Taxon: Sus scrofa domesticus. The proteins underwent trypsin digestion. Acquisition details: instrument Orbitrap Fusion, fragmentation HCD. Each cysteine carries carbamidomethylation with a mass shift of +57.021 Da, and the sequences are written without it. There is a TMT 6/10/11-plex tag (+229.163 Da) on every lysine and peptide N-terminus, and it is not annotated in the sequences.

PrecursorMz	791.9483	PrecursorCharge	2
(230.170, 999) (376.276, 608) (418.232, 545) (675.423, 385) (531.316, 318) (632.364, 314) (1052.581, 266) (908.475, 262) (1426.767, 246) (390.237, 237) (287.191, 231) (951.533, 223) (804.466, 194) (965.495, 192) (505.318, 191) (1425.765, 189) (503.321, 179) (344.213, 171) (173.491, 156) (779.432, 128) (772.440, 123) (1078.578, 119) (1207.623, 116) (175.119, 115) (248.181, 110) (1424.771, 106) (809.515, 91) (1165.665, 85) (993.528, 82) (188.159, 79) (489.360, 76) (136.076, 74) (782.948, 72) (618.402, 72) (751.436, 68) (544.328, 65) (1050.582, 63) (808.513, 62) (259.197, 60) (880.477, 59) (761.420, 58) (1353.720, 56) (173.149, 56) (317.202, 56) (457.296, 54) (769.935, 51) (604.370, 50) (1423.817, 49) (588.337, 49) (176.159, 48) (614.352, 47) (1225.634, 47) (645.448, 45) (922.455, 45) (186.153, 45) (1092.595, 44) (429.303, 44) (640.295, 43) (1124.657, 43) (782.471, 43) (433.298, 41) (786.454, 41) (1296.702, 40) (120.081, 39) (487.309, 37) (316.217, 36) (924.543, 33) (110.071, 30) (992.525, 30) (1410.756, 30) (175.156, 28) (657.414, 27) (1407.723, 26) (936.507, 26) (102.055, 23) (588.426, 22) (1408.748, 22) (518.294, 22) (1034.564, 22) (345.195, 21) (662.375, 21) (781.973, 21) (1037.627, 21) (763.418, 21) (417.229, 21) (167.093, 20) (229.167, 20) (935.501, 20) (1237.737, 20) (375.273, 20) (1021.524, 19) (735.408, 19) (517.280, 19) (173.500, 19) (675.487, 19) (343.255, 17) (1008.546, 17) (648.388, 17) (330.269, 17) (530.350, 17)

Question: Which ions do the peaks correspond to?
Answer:
| m/z | ion |
|---|---|
| 376.276 | y1 |
| 505.318 | y2 |
| 618.402 | y3 |
| 675.423 | y4 |
| 804.466 | y5 |
| 951.533 | y6 |
| 1052.581 | y7 |
| 1165.665 | y8 |
| 1296.702 | y9 |
| 287.191 | b1 |
| 418.232 | b2 |
| 531.316 | b3 |
| 632.364 | b4 |
| 779.432 | b5 |
| 908.475 | b6 |
| 965.495 | b7 |
| 1078.578 | b8 |
| 1207.623 | b9 |
| 487.309 | y2-18 |
| 657.414 | y4-18 |
| 786.454 | y5-18 |
| 1034.564 | y7-18 |
| 614.352 | b4-18 |
| 761.420 | b5-18 |
| 259.197 | a1 |
| 390.237 | a2 |
| 503.321 | a3 |
| 604.370 | a4 |
| 751.436 | a5 |
| 880.477 | a6 |
| 1050.582 | a8 |
| 782.948 | precursor-18^2+ |
| 102.055 | immonium E |
| 120.081 | immonium F |
| 230.170 | intact tag |

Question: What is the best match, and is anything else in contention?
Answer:
1) GMITFEGLEK [99%]
Another precursor seems to contribute: NLSLDYGVLK [z=2] - b2 457.296, y2 489.360, b3 544.328, y3 588.426, y4 645.448, b5 772.440, y5 808.513, b6 935.501, b7 992.525